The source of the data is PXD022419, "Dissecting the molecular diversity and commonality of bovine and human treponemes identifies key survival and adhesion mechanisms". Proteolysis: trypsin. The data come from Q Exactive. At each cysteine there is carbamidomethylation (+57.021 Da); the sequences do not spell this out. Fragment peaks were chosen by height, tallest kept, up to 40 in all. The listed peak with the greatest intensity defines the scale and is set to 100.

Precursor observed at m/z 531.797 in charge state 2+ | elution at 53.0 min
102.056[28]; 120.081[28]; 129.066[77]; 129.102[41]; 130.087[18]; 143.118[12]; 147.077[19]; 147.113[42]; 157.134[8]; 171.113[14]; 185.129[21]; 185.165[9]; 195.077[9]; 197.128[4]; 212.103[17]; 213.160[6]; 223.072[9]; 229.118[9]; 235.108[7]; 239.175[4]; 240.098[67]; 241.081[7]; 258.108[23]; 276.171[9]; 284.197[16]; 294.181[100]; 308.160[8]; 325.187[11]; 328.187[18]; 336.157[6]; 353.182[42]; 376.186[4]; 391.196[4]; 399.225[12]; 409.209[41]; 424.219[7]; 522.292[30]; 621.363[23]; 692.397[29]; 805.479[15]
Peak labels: y1+ = 147.113, y2+ = 294.181, y3+ = 409.209, y4+ = 522.292, y5+ = 621.363, y6+ = 692.397, y7+ = 805.479, b2+ = 258.108, y1-H2O+ = 129.102, y1-NH3+ = 130.087, y2-H2O+ = 276.171, y3-H2O+ = 391.196, b2-H2O+ = 240.098, b2-NH3+ = 241.081, b3-H2O+ = 353.182, b4-H2O+ = 424.219, a1+ = 102.056, int. AV-CO = 143.118, int. LA-CO = 157.134, int. AV = 171.113, int. LA = 185.129, int. VI-CO = 185.165, int. VI = 213.160, int. ID = 229.118, int. LAV = 284.197, int. VID = 328.187, int. IDF = 376.186, int. AVID = 399.225, imm(F) = 120.081
Proposed peptides:
1) EQLAVIDFK [0.99]
Calculated mass: 1061.5757 Da
Source protein: CheR methyltransferase, SAM binding domain protein (cheR, A0A0B7GXL6)
Neutral mass: 1061.579 Da